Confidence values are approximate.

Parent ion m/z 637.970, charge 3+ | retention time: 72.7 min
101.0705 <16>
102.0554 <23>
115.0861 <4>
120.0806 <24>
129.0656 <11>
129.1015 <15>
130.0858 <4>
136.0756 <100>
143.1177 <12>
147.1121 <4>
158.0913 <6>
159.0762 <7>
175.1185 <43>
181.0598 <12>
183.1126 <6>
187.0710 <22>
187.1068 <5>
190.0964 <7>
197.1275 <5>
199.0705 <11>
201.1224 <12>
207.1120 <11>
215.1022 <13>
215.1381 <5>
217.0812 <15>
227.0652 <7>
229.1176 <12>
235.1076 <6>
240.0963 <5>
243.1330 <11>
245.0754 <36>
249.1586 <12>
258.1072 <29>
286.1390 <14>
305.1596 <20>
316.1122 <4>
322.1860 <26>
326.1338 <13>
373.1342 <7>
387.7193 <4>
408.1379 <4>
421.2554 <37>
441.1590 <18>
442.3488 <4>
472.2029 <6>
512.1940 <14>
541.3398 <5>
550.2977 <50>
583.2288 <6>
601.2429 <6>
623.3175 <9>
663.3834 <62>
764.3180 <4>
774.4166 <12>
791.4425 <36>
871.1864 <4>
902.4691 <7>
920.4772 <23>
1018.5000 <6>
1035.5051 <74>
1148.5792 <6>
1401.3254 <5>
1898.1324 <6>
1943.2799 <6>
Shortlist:
  EDVDAAYIDEQLEVFR, 99%
Modifications: none; Calculated monoisotopic mass: 1910.8898 Da; Share of listed intensity explained: 84%; Backbone bonds with an ion: 11 of 15; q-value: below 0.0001; From protein: Elongation factor Ts (tsf, A0AA87TEG1); Residues whose order the peaks leave open: E1-D2, V3-A6
Assigned peaks: imm(Y) (136.0756), y8 (1035.5051), y5 (663.3834), y4 (550.2977), y1 (175.1185), y3 (421.2554), y6 (791.4425), b2 (245.0754), internal EQ (258.1072), y2 (322.1860), imm(F) (120.0806), a1 (102.0554), y7 (920.4772), internal DA (187.0710), y2-NH3 (305.1596), b4-H2O (441.1590), imm(Q) (101.0705), a2 (217.0812), b5-H2O (512.1940), internal VDA (286.1390), b3-H2O (326.1338), internal DV (215.1022), y6-NH3 (774.4166), internal ID (229.1176), internal ID-CO (201.1224), internal LE (243.1330), internal AY-CO (207.1120), y7-H2O (902.4691), b2-H2O (227.0652), internal DA-CO (159.0762), internal DEQ (373.1342), b6-H2O (583.2288), b6 (601.2429), y1-NH3 (158.0913), y9 (1148.5792), internal AY (235.1076), internal DV-CO (187.1068), internal EQ-H2O (240.0963), internal LE-CO (215.1381), b7 (764.3180)

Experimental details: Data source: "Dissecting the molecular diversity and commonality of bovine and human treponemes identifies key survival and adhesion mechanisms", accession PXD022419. Conditions of this sample: material: cell pellet. The proteins were cleaved with trypsin. The instrument used was Q Exactive.